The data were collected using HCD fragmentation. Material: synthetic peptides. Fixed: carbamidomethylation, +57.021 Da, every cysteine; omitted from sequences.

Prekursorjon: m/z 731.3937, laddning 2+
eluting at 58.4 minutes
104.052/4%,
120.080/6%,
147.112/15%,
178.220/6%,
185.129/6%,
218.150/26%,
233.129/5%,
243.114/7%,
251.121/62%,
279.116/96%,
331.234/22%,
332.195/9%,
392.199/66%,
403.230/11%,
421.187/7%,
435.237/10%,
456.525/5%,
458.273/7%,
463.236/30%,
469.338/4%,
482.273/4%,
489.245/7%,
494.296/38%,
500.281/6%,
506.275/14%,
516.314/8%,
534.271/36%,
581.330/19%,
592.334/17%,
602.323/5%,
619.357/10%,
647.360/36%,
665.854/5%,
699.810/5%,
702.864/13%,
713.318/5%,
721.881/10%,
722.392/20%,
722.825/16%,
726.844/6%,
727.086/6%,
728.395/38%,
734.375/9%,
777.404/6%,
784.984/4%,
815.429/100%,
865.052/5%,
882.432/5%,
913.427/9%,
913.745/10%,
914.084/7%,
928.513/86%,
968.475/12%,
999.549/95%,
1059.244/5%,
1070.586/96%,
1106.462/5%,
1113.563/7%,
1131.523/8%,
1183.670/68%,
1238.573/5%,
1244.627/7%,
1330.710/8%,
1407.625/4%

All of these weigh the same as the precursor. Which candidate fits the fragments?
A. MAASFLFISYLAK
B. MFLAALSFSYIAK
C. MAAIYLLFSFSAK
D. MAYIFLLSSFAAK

Option: B; peptide: MFLAALSFSYIAK.

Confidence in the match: firm
Labelled peaks: imm. M (104.052) | imm. F (120.080) | y1 (147.112) | internal-LA (185.129) | y2 (218.150) | a2 (251.121) | b2 (279.116) | y3 (331.234) | internal-FLA (332.195) | b3 (392.199) | internal-FLAA (403.230) | b4 (463.236) | y4 (494.296) | y9^2+ (500.281) | a5 (506.275) | b5 (534.271) | y5 (581.330) | y11^2+ (592.334) | b6 (647.360) | prec-H2O^2+ (722.392) | y6 (728.395) | y7 (815.429) | y8 (928.513) | y9 (999.549) | y10 (1070.586) | y11 (1183.670) | b11 (1244.627)